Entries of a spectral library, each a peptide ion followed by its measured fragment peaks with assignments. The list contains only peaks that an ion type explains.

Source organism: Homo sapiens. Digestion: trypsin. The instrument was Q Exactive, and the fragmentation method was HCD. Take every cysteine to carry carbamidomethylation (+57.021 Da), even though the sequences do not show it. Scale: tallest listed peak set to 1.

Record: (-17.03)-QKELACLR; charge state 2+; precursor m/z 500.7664
175.119;1.00 (y_1+)
222.124;0.19 (b_2-H2O+)
240.134;0.21 (b_2+)
351.165;0.28 (b_3-H2O+)
369.173;0.18 (b_3+)
448.235;0.46 (y_3+)
519.270;0.89 (y_4+)
632.355;0.71 (y_5+)
761.399;0.57 (y_6+)
Chance of being right: 99%

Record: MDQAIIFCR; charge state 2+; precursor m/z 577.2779
120.081;0.18 (imm. F)
133.044;0.06 (imm. C(cam))
158.093;0.07 (y_1-NH3+)
175.119;0.45 (y_1+)
219.080;0.11 (a_2+)
244.093;0.33 (int. DQ)
247.075;0.15 (b_2+)
315.131;0.33 (int. DQA)
318.122;0.14 (y_2-NH3+)
335.150;0.16 (y_2+)
375.133;0.34 (b_3+)
446.172;0.14 (b_4+)
465.194;0.11 (y_3-NH3+)
482.220;0.52 (y_3+)
595.302;1.00 (y_4+)
708.388;0.84 (y_5+)
779.429;0.65 (y_6+)
890.456;0.11 (y_7-NH3+)
Chance of being right: 99%

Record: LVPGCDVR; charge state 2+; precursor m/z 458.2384
112.087;0.02 (imm. R-NH3)
127.087;0.05 (int. PG-CO)
155.082;0.09 (int. PG)
158.093;0.07 (y_1-NH3+)
175.119;0.36 (y_1+)
185.165;0.47 (a_2+)
213.161;0.06 (b_2+)
257.162;0.02 (y_2-NH3+)
274.188;1.00 (y_2+)
315.112;0.06 (int. PGC)
333.088;0.06 (int. GCD)
352.164;0.27 (y_6++)
389.217;0.03 (y_3+)
430.139;0.28 (int. PGCD)
549.246;0.09 (y_4+)
606.267;0.49 (y_5+)
686.299;0.02 (y_6-NH3+)
703.318;0.40 (y_6+)
Chance of being right: 99%

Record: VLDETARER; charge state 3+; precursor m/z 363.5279
112.088;0.13 (imm. R-NH3)
158.093;0.10 (y_1-NH3+)
175.119;0.62 (y_1+)
185.165;0.46 (a_2+)
201.124;0.12 (int. LD-CO)
217.082;0.30 (int. DE-CO)
229.118;0.12 (int. LD)
245.077;0.20 (int. DE)
286.150;0.04 (y_2-H2O+)
304.162;0.12 (y_2+)
316.678;0.50 (y_5++)
372.194;0.36 (y_6-H2O++)
381.199;1.00 (y_6++)
430.200;0.04 (y_7-NH3++)
438.713;0.95 (y_7++)
443.236;0.14 (y_3-NH3+)
495.255;0.84 (y_8++)
514.274;0.24 (y_4-NH3+)
615.320;0.24 (y_5-NH3+)
744.369;0.09 (y_6-NH3+)
859.400;0.10 (y_7-NH3+)
Chance of being right: 99%

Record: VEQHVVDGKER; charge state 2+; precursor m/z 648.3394
110.072;0.40 (imm. H)
175.119;0.44 (y_1+)
201.122;0.10 (a_2+)
237.134;0.14 (int. HV)
470.255;0.20 (y_8++)
489.278;1.00 (y_4+)
494.234;0.14 (b_4+)
525.281;0.14 (y_9-H2O++)
525.772;0.44 (y_9-NH3++)
604.302;0.43 (y_5+)
703.373;0.85 (y_6+)
802.447;0.58 (y_7+)
939.508;0.17 (y_8+)
Chance of being right: 99%